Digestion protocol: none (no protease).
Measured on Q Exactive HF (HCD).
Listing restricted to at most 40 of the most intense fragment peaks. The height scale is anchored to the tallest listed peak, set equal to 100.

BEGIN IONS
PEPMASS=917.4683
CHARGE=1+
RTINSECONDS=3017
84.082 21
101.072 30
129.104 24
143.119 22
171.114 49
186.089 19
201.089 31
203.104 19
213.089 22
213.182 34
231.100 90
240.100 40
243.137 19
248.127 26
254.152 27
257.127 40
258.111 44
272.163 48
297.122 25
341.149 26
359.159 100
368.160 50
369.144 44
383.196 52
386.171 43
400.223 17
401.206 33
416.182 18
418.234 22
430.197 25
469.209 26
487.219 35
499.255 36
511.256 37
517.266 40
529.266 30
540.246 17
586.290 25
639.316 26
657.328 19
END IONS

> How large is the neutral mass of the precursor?
Evaluating 1 × (m/z − 1.00728) gives 916.461 Da.

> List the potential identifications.
AVTEQGAEL
Confidence in the match: near certain

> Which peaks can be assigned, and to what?
101.072 = imm Q, 143.119 = a2, 171.114 = b2, 240.100 = internal-GAE-H2O, 243.137 = y2-H2O, 257.127 = internal-QGA, 258.111 = internal-GAE, 272.163 = b3, 341.149 = internal-TEQ-H2O, 359.159 = internal-TEQ, 383.196 = b4-H2O, 386.171 = internal-EQGA, 401.206 = b4, 416.182 = internal-TEQG, 499.255 = y5-H2O, 511.256 = b5-H2O, 517.266 = y5, 529.266 = b5, 586.290 = b6, 639.316 = b7-H2O, 657.328 = b7

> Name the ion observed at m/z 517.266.
That peak, m/z 517.266, is y5: the last 5 residues (QGAEL), charge 1+.

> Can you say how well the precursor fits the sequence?
The deviation from the calculated m/z of 917.4575 is +11.8 ppm.

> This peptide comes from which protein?
14-3-3 protein theta (YWHAQ, P27348), residues 28 to 36.